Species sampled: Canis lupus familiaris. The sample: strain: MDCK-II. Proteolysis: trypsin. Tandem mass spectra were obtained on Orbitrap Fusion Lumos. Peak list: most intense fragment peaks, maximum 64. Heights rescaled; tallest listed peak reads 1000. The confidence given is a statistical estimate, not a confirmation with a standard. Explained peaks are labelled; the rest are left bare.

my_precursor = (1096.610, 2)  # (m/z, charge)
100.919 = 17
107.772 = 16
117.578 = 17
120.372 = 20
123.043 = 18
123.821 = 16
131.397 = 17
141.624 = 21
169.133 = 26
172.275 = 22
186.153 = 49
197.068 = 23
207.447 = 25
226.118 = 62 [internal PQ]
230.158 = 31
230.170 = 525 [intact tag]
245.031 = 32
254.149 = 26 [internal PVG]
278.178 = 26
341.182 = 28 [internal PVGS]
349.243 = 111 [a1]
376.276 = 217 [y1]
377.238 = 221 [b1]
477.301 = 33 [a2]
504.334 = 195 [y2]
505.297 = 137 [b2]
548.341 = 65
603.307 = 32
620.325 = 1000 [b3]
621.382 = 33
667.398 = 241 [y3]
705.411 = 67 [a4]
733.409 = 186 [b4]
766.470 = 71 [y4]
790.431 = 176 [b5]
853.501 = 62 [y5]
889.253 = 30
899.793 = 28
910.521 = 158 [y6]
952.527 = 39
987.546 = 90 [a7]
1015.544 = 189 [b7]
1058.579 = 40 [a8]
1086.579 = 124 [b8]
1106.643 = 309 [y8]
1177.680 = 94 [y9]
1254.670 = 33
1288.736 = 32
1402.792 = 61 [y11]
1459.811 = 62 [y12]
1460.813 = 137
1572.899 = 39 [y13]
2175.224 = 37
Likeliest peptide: (+229.16)-FQDIGPQAPVGSVYQK(+229.16)
Assignment confidence: almost certain, 99%
Lower-ranked matches: none
Modified residues: a TMT 6/10/11-plex tag on the N-terminus and a TMT 6/10/11-plex tag on K16 | Matched intensity: 84% | Backbone bonds with an ion: 13 of 15 | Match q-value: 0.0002 | Stretches of unproven order: P6-Q7, P9-V10